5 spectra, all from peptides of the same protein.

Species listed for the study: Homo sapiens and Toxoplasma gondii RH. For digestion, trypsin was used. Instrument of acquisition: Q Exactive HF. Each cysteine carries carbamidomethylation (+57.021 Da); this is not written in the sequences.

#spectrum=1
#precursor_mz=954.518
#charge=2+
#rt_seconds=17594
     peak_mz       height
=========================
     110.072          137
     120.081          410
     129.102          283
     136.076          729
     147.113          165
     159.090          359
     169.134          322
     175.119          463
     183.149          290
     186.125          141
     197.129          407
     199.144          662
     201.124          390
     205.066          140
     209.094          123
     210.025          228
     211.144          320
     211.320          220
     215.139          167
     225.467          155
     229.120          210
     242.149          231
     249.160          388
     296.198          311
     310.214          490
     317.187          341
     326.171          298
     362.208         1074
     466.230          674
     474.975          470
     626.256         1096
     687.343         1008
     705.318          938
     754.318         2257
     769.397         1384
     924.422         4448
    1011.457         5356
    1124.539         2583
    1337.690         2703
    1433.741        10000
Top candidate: VVYLPVLLSGIQCDGFK [high, 99%]
Fragment ions:
y13	1433.741
y9	1011.457
y8	924.422
y10	1124.539
y6	754.318
y5	626.256
b3	362.208
imm. Y	136.076
y4	466.230
b2	199.144
int LPV	310.214
imm. F	120.081
int PV	197.129
int LS	201.124
int PV-CO	169.134
int LP	211.144
int LP-CO	183.149
y1-H2O	129.102
int IQ	242.149
y1	147.113

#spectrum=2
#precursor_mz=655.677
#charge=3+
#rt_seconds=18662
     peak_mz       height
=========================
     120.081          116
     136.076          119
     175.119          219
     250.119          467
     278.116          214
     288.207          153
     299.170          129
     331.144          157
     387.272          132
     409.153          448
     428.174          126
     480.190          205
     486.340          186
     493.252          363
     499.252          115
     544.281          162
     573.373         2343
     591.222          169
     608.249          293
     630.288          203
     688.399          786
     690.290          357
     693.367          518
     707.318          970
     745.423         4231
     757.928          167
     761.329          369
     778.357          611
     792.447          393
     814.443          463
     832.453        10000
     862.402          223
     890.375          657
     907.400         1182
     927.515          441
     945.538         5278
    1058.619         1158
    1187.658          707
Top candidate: NYMAQVAEILSGDSVVLR [high, 99%]
Fragment ions:
y8	832.453
y9	945.538
y7	745.423
y5	573.373
b8	907.400
y10	1058.619
b6	707.318
y6	688.399
y11	1187.658
b8-NH3	890.375
b7	778.357
a2	250.119
y8-H2O	814.443
b3	409.153
b7-NH3	761.329
b6-NH3	690.290
b5	608.249
y1	175.119
b2	278.116
b4	480.190
y4	486.340
b5-NH3	591.222
int MAQ	331.144
y2	288.207
y3	387.272
int AQV	299.170
imm. Y	136.076

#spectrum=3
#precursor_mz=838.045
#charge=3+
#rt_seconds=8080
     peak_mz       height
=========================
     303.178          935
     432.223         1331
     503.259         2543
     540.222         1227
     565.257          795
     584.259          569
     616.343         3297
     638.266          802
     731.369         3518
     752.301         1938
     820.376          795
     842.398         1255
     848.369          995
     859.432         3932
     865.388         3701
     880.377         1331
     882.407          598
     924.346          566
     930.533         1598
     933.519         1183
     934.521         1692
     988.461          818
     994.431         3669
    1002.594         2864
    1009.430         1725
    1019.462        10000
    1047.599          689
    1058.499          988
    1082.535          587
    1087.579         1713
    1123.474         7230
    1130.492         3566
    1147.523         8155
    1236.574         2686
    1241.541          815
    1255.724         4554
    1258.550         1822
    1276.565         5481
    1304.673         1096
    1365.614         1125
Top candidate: NPPCAPDIEELEQCQDLAEQR [high, 99%]
Fragment ions:
y8	1019.462
y9	1147.523
b10	1123.474
y10	1276.565
y7	859.432
b8	865.388
b9	994.431
y9-NH3	1130.492
y6	731.369
y5	616.343
b11	1236.574
y4	503.259
b7	752.301
y10-H2O	1258.550
y3	432.223
y7-NH3	842.398
b5	540.222
b12	1365.614
b8-NH3	848.369
y2	303.178
int PPCAPD	638.266
y9-H2O^2	565.257
int PDIEE	584.259

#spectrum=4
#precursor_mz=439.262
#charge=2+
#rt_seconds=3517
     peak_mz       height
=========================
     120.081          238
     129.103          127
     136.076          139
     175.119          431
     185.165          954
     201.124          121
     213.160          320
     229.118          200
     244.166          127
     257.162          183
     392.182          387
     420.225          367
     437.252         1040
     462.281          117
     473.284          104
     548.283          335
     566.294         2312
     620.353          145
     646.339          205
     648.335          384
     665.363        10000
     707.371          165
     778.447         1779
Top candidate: VIVEYVR [high, 99%]
Fragment ions:
y5	665.363
y4	566.294
y6	778.447
y3	437.252
a2	185.165
y1	175.119
int VEY	392.182
y5-NH3	648.335
y3-NH3	420.225
y4-H2O	548.283
b2	213.160
int VE	229.118
y2-NH3	257.162
imm. Y	136.076
int VE-CO	201.124

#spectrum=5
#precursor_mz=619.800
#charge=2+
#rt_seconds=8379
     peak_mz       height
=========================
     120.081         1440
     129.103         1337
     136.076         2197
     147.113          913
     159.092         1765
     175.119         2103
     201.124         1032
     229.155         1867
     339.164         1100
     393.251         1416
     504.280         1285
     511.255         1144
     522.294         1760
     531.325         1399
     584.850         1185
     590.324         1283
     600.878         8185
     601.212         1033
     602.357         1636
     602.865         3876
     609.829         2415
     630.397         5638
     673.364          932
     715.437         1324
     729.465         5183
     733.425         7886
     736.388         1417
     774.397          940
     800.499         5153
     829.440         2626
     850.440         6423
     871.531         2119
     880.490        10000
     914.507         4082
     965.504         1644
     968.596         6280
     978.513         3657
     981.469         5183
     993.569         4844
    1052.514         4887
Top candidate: WAMNDVEFVK [high, 99%]
Fragment ions:
y7	850.440
y8	981.469
y9	1052.514
y2-NH3	229.155
imm. W	159.092
y4	522.294
imm. F	120.081
y6	736.388
y3	393.251
y1-H2O	129.103
y4-H2O	504.280
b5-NH3	601.212
y1	147.113

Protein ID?
Nuclease and tudor domain-containing protein (BN1205_035920, B9PNS2, Toxoplasma gondii).

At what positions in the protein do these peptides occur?
NPPCAPDIEELEQCQDLAEQR (114-134), WAMNDVEFVK (155-164), VVYLPVLLSGIQCDGFK (204-220), NYMAQVAEILSGDSVVLR (333-350), VIVEYVR (402-408).

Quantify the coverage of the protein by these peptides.
Coverage = 73/941 residues = 8%.